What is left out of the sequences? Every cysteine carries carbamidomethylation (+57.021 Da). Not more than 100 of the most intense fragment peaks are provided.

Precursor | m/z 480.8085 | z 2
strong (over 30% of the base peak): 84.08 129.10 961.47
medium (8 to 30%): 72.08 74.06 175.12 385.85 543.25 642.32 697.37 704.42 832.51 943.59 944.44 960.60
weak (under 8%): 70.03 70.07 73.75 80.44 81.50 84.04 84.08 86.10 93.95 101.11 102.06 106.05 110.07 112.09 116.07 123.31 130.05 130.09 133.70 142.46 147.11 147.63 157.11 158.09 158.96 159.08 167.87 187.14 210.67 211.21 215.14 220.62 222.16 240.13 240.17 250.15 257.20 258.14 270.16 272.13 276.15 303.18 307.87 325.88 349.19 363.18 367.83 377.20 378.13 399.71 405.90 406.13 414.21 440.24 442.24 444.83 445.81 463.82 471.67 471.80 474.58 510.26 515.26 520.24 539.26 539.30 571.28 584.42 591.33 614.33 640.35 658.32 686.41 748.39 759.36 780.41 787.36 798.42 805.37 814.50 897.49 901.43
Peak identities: 147.11 y1, 276.15 y2, 377.20 y3, 591.33 y5, 704.42 y6, 832.51 y7, 257.20 b2, 584.42 b5, 814.50 b7, 129.10 y1-H2O, 130.09 y1-NH3, 258.14 y2-H2O, 686.41 y6-H2O, 240.17 b2-NH3, 101.11 a1, 471.80 p-H2O^2, 960.60 p, 74.06 imm(T), 84.04 imm(E-H2O), 84.08 imm(K-NH3), 86.10 imm(L/I), 102.06 imm(E)
Candidate: KKITLTEK
ID confidence: probable, 90%
Mods: none | Elemental formula: C43H81N11O13 | Error: +1.0 ppm | Matched intensity: 34% | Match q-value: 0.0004 | Source protein: Protein translocase subunit SecY (secY, A0A060HJD1) | Measured neutral mass: 959.602 Da

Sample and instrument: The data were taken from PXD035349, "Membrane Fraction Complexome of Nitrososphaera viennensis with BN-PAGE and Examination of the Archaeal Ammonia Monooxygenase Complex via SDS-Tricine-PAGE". The origin of the sample is Nitrososphaera viennensis EN76. Membrane fractions were isolated by ultracentrifugation, solubilised with DDM and separated by 3-12% BN-PAGE or 15% SDS-Tricine-PAGE. Gel bands were reduced, alkylated and digested with trypsin, chymotrypsin or GluC, then desalted on C18 StageTips. Analysis by nanoLC-MS/MS on a Q Exactive HF-X with HCD. The sample: strain: EN76; material: membrane fraction; medium: freshwater medium with ammonium chloride and pyruvate; setting: continuous bioreactor culture; extract: n-dodecyl-beta-D-maltoside solubilised membrane proteins, gel bands. Digestion was done with trypsin. Multiply charged fragments may be listed at their singly charged m/z, since the data were charge-deconvoluted.